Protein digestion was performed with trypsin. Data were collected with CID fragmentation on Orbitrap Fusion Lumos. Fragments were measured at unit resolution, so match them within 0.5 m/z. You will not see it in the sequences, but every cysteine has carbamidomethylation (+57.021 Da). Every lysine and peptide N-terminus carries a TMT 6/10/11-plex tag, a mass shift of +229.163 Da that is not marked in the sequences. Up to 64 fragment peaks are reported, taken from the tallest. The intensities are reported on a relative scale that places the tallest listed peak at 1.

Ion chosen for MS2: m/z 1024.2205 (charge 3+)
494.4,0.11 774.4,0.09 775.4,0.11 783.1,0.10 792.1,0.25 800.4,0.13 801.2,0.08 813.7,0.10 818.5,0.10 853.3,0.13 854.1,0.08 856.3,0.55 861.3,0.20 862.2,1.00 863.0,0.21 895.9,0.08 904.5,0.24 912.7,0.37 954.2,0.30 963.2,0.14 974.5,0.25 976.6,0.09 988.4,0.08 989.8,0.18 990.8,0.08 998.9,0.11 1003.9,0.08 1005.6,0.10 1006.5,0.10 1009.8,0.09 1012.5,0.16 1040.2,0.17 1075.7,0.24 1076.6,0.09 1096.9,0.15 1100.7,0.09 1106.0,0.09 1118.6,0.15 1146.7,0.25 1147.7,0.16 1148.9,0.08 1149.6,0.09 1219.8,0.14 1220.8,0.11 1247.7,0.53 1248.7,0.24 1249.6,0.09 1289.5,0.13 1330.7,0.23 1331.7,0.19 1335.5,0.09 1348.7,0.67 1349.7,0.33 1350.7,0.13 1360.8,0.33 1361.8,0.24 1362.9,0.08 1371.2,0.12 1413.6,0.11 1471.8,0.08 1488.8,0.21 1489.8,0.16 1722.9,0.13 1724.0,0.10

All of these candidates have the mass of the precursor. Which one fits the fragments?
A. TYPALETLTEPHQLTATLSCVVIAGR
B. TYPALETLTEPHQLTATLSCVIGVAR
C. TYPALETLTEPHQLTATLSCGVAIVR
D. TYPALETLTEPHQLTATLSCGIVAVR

B, sequence TYPALETLTEPHQLTATLSCVIGVAR.

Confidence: 0.99
Peak identities: [(774.4, "y7"), (974.5, "y9"), (1075.7, "y10"), (1146.7, "y11"), (1247.7, "y12"), (1360.8, "y13"), (1488.8, "y14"), (813.7, "y15^2"), (1722.9, "y16"), (862.2, "y16^2"), (1289.5, "y24^2"), (1371.2, "y25^2"), (494.4, "b2"), (775.4, "b5"), (904.5, "b6"), (1005.6, "b7"), (1118.6, "b8"), (1348.7, "b10"), (792.1, "b12^2"), (856.3, "b13^2"), (912.7, "b14^2"), (963.2, "b15^2"), (998.9, "b16^2"), (1106.0, "b18^2"), (1335.5, "b22^2"), (1413.6, "b24^2"), (1471.8, "y14-NH3"), (1100.7, "b8-H2O"), (1330.7, "b10-H2O"), (954.2, "b15-H2O^2"), (1040.2, "b17-H2O^2"), (1076.6, "y10 isotope"), (1147.7, "y11 isotope"), (1248.7, "y12 isotope"), (1331.7, "b10-H2O isotope"), (1349.7, "b10 isotope"), (1361.8, "y13 isotope"), (1489.8, "y14 isotope"), (1724.0, "y16 isotope")]